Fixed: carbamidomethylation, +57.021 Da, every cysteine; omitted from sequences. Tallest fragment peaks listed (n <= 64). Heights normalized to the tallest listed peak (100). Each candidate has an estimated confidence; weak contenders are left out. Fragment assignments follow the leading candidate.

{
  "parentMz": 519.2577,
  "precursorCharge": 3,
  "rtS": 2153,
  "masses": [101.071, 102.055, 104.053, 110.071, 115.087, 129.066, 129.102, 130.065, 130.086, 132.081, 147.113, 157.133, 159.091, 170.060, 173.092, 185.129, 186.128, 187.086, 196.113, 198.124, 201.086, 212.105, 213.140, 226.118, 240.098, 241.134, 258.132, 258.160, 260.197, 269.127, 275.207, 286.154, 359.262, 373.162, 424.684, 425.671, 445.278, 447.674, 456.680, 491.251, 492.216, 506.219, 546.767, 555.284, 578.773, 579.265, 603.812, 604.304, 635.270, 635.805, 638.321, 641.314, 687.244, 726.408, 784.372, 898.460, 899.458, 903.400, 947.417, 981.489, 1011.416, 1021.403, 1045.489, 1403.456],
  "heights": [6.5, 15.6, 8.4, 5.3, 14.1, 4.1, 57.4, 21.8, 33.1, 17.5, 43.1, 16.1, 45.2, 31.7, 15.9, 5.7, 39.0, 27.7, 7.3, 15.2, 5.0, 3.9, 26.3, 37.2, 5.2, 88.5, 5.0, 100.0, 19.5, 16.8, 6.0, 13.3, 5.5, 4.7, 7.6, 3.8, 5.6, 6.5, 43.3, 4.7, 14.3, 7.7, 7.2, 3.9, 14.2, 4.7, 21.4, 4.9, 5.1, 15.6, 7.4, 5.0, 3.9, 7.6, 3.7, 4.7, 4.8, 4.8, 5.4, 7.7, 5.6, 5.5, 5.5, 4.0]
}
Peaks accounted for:
101.071 → immonium Q
102.055 → immonium E
104.053 → immonium M
110.071 → immonium H
129.102 → y1-H2O
130.086 → y1-NH3
147.113 → y1
159.091 → immonium W
258.160 → a2
260.197 → y2
286.154 → b2
359.262 → y3
578.773 → y10-NH3++
635.805 → y11++
726.408 → y6
898.460 → y8
899.458 → y8 13C
981.489 → y9-CH4SO
1045.489 → y9
Plausible peptides:
1) WVPQM[Oxidation]GDHTEVLK (confidence 0.99)
Elemental formula: C69H106N18O21S; Precursor mass error: +0.8 ppm; Intensity explained: 41%; Bond coverage: 7 of 12; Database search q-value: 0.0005; Taxon: Homo sapiens; Precursor neutral mass: 1554.751 Da; Order taken from the database: W1-V2, P3-Q4, G6-D7, H8-E10

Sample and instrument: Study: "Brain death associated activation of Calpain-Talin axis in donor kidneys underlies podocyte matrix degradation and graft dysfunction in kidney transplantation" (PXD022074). Sample from Homo sapiens. The peptides result from digestion with trypsin. Instrument for these spectra: Q Exactive HF.